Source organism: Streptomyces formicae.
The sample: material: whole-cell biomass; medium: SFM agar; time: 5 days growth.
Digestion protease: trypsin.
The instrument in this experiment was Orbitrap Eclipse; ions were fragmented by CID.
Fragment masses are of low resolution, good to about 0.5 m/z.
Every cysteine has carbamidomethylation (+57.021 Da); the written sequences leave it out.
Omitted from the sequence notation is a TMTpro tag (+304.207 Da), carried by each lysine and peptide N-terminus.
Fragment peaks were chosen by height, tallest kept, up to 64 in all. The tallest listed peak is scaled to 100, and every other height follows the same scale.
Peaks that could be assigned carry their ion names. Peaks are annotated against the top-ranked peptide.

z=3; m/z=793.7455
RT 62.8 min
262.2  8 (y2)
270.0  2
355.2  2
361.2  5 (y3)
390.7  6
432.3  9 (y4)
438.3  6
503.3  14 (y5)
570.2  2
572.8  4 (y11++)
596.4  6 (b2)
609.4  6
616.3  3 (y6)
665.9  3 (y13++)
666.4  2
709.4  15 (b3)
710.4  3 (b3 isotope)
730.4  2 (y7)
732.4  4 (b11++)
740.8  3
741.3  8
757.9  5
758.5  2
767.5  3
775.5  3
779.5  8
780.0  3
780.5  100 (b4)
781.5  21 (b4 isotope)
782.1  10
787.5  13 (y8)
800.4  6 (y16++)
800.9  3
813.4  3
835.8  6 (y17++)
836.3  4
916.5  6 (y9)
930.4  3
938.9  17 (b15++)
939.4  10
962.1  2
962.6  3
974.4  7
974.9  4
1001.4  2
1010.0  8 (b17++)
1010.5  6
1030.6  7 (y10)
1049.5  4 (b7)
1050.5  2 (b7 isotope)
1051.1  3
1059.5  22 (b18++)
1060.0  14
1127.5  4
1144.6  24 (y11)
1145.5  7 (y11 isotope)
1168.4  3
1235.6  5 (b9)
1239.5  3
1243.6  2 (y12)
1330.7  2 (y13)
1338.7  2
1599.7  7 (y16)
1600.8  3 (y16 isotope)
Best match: YQIAPN[Deamidated]GSVNNEGNIAAVSR (0.95)
Modifications: deamidation on N6
Elemental formula: C95[13C]7H164N28[15N]2O35
Precursor error: -0.2 ppm
Matched intensity: 69%